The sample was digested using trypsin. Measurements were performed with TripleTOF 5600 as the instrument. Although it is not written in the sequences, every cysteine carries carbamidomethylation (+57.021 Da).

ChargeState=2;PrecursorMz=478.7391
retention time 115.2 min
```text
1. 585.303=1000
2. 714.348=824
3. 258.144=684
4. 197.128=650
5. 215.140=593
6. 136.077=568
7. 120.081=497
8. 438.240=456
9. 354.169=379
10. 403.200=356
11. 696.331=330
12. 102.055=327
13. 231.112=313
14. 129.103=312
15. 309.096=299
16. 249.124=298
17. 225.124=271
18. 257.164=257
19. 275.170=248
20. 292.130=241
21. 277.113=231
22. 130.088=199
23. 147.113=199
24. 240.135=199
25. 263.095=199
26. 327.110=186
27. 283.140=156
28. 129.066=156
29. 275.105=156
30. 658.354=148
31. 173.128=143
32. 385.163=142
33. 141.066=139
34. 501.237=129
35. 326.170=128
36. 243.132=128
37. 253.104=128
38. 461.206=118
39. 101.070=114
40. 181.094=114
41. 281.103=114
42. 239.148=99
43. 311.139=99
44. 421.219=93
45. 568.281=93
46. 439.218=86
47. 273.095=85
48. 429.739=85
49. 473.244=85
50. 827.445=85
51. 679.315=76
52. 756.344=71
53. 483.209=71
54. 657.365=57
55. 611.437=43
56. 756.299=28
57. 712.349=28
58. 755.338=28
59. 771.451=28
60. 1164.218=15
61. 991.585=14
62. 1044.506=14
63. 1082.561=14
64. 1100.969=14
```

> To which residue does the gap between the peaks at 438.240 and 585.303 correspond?
Observed 147.063, residue mass 147.068, matched to phenylalanine (F).

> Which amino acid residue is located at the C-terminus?
The residue is lysine (K).

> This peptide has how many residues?
7 residues in total.

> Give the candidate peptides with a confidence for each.
ELEFYQK, 0.99

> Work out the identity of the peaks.
immonium Q: 101.070
a1: 102.055
immonium F: 120.081
y1-18: 129.103
y1-17: 130.088
immonium Y: 136.077
y1: 147.113
a2: 215.140
b2-18: 225.124
b2: 243.132
y2-18: 257.164
y2-17: 258.144
y2: 275.170
internal YQ: 292.130
internal FY: 311.139
b3-18: 354.169
y3: 438.240
b4-18: 501.237
y4-17: 568.281
y4: 585.303
y5-18: 696.331
y5: 714.348
y6: 827.445

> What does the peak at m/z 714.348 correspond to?
m/z 714.348: y5, the last 5 residues (EFYQK), charge 1+.